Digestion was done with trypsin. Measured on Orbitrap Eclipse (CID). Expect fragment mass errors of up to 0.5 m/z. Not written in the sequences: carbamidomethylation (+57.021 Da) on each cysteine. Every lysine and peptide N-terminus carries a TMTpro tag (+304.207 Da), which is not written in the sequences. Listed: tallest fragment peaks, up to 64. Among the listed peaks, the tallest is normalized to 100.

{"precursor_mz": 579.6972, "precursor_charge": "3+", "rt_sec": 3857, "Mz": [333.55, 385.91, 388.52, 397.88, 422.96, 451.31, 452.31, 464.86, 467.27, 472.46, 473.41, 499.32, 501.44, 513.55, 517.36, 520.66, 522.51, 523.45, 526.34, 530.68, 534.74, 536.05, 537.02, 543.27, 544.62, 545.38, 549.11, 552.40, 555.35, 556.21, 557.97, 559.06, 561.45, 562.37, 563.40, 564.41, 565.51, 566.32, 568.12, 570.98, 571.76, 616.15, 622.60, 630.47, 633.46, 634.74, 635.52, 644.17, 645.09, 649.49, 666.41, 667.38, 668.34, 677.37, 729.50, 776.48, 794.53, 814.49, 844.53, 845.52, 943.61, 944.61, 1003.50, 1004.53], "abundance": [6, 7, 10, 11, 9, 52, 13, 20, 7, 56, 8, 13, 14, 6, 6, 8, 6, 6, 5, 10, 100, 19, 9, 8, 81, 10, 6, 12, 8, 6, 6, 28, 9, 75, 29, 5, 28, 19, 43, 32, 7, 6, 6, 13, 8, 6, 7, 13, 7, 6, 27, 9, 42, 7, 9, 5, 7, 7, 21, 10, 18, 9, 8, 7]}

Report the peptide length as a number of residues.
It contains 10 residues.

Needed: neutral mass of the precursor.
Multiplying (m/z − 1.00728) by 3 gives a neutral mass of 1736.070 Da.

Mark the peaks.
451.31 y1+ +K; 666.41 y3+ +SQ; 794.53 y4+ +Q; 397.88 y4++; 517.36 b2+ +VL; 630.47 b3+ +I; 729.50 b4+ +V; 844.53 b5+ +D; 422.96 b5++; 943.61 b6+ +V; 472.46 b6++; 644.17 b9++ +QSQ; 561.45 y2-H2O+; 562.37 y2-NH3+; 776.48 y4-H2O+; 499.32 b2-H2O+; 570.98 b8-H2O++; 452.31 y1+ 13C; 563.40 y2-NH3+ 13C; 845.52 b5+ 13C; 944.61 b6+ 13C

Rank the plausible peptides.
VLIVDVQSQK
P(correct): 0.99